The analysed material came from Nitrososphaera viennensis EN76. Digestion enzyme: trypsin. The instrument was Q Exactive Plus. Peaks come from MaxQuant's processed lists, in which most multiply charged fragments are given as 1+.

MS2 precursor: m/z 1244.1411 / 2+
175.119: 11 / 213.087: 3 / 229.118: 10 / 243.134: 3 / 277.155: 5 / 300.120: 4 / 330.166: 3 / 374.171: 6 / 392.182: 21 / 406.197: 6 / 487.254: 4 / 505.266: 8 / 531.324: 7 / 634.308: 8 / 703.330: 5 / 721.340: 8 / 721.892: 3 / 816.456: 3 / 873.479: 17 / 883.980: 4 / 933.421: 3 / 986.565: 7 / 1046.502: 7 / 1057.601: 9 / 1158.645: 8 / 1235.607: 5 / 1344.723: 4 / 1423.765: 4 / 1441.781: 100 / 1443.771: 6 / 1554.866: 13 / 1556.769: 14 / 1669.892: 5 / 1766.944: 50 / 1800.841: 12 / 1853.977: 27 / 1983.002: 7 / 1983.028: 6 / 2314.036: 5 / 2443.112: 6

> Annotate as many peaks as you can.
175.119 [y1]; 531.324 [y4]; 816.456 [y7]; 873.479 [y8]; 986.565 [y9]; 1057.601 [y10]; 1158.645 [y11]; 1344.723 [y12]; 1441.781 [y13]; 1554.866 [y14]; 1669.892 [y15]; 1766.944 [y16]; 883.980 [y16++]; 1853.977 [y17]; 1983.028 [y18]; 229.118 [b2]; 392.182 [b3]; 505.266 [b4]; 634.308 [b5]; 721.340 [b6]; 933.421 [b8]; 1046.502 [b9]; 1423.765 [y13-H2O]; 374.171 [b3-H2O]; 487.254 [b4-H2O]; 703.330 [b6-H2O]; 213.087 [int. PD]; 243.134 [int. LE]; 277.155 [int. YL]; 300.120 [int. SPD]; 330.166 [int. LES]; 406.197 [int. YLE]

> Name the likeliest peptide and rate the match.
EVYLESPDIPWTAIGGLDEVKR
Confidence: confident, 99%

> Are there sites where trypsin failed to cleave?
The count is 1, after K21.